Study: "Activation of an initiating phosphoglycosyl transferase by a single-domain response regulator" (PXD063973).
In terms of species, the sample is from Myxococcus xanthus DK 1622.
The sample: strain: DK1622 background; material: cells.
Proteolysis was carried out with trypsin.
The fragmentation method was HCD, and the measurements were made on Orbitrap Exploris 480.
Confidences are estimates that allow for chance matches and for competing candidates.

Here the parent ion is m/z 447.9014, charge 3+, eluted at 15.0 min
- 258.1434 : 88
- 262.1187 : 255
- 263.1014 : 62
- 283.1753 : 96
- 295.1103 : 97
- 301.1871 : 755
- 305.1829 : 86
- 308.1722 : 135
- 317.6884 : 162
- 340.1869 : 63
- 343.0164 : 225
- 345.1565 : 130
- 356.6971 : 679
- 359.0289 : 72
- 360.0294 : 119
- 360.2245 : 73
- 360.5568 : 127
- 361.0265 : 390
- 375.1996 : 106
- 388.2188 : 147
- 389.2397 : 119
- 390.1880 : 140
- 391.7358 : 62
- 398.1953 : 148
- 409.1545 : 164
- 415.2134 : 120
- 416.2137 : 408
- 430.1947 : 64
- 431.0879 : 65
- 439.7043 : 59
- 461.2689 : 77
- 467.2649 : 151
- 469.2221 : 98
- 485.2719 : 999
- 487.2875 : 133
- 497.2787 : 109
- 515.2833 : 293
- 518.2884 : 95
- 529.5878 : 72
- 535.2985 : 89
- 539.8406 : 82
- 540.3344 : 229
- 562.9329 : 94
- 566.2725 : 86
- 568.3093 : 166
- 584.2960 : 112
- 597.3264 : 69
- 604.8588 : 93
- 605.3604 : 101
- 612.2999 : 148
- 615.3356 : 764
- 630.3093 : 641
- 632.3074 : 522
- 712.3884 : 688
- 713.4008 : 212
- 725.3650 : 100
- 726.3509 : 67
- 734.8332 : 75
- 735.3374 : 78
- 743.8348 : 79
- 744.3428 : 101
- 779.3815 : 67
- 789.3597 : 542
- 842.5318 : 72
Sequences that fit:
  KGTEVDPPELEK, 99%
Molecular formula: C58H96N14O22
Matched intensity: 34%
Bond coverage: 5 of 11
Order not shown by the fragments: K1-E4, P8-E9, L10-K12
Peak assignments: 615.3356 (y5), 712.3884 (y6), 356.6971 (y6^2), 630.3093 (b6), 416.2137 (b4), 515.2833 (b5), 612.2999 (b6-18), 308.1722 (y5^2), 487.2875 (a5), 389.2397 (y3), 258.1434 (b5^2), 597.3264 (y5-18), 340.1869 (internal PEL)
Another precursor seems to contribute: NFM(+15.99)PSPGK [z=2] - 262.1187 (b2), 301.1871 (y3), 388.2188 (y4), 409.1545 (b3), 485.2719 (y5), 632.3074 (y6), 779.3815 (y7)